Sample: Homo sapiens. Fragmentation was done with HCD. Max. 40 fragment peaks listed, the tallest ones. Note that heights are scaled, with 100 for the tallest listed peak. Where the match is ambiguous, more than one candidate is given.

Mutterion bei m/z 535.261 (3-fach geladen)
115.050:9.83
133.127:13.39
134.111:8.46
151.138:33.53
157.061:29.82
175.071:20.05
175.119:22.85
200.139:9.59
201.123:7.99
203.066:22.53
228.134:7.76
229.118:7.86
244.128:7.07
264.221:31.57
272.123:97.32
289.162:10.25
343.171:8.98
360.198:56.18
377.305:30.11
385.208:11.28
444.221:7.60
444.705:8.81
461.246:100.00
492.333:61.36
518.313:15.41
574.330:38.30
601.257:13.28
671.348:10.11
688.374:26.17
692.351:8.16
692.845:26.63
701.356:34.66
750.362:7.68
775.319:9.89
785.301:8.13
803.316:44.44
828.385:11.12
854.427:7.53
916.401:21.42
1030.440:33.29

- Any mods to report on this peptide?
  Modifications to report: none.

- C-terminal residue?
  Arginine, written R.

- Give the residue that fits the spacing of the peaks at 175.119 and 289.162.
  It works out to 114.043, which fits asparagine (N) (residue mass 114.043).

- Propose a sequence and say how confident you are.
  {"SDGEREELNLTANR": 0.99}

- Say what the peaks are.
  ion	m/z
a2	175.071
y1	175.119
int LN-CO	200.139
b2	203.066
int LN	228.134
y2	289.162
y3-NH3	343.171
y3	360.198
y4-NH3	444.221
y4	461.246
y5	574.330
y6-NH3	671.348
y6	688.374
y12-H2O 2+	692.351
y12-NH3 2+	692.845
y12 2+	701.356
y13-NH3 2+	750.362
a7	775.319
b7-H2O	785.301
b7	803.316
b8	916.401
b9	1030.440

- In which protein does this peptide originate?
  BAG family molecular chaperone regulator 2 (BAG2, O95816), residues 73 to 86.